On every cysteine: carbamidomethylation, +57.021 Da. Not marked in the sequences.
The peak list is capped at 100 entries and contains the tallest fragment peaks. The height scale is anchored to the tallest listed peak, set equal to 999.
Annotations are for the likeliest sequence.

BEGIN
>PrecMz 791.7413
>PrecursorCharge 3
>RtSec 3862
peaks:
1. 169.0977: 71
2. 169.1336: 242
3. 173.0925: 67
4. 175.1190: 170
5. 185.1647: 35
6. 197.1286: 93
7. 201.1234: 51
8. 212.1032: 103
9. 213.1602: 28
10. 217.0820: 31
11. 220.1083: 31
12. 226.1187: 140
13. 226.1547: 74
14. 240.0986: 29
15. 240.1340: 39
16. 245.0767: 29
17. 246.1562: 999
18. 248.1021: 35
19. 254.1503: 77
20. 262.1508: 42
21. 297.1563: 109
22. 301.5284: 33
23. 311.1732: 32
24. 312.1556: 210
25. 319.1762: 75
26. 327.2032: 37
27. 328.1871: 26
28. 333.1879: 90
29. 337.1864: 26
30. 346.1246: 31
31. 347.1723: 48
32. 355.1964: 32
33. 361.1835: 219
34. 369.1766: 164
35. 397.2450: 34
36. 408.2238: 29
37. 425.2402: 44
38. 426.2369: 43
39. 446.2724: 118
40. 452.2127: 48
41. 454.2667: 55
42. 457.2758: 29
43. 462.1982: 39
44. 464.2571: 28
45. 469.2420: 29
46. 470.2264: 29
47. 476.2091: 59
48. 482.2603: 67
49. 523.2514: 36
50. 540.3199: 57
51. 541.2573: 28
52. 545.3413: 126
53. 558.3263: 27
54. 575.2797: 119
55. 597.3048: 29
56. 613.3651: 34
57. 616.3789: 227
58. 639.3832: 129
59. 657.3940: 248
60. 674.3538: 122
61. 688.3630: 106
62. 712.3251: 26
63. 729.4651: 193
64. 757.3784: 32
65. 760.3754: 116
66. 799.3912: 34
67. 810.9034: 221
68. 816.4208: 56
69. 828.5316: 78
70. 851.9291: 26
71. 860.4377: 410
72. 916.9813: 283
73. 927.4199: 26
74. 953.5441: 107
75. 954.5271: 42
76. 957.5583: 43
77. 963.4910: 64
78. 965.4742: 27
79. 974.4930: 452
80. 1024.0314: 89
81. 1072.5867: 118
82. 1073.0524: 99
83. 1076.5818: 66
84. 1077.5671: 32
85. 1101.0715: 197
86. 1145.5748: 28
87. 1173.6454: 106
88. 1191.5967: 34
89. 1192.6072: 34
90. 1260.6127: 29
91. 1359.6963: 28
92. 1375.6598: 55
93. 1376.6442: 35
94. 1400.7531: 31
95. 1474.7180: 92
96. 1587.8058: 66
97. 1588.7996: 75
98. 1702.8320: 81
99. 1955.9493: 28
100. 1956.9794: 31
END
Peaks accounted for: y2 (246.1562); y17²⁺ (974.4930); y15²⁺ (860.4377); y16²⁺ (916.9813); int(PV-CO) (169.1336); y14²⁺ (810.9034); y3 (361.1835); int(PVD) (312.1556); y20²⁺ (1101.0715); y1 (175.1190); int(GPVD) (369.1766); y11²⁺ (674.3538); y5 (575.2797); y13²⁺ (760.3754); y6 (688.3630); b3-H2O (212.1032); int(PV) (197.1286); y18²⁺ (1024.0314); y15-NH3 (1702.8320); int(GPV) (254.1503); b2 (173.0925); y9 (1076.5818); y8 (963.4910); y4 (476.2091); y7 (816.4208); int(VT) (201.1234); int(PVDI) (425.2402); b5 (426.2369); b6-H2O (523.2514); int(IV-CO) (185.1647); y10 M+1 (1192.6072); y7-NH3 (799.3912); y10 (1191.5967); int(TGPV) (355.1964); b5-H2O (408.2238); int(IV) (213.1602); b6 (541.2573); int(VDI) (328.1871); y15-NH3²⁺ (851.9291)
Sequence: ATGPVDIVTGDRDLFQLVDDAR (confidence 0.99)
Elemental formula: C102H165N29O36 | Intensity explained: 58% | Protein: 5'-3' exonuclease (OGH68_06780, A0ABY6II49) | Residues: 129-150 | Measured neutral mass: 2372.202 Da

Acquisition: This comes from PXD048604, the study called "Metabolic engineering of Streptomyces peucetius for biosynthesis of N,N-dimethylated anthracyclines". The analysed material came from Streptomyces peucetius subsp. caesius. Proteolysis: trypsin. These are HCD spectra acquired on Q Exactive HF.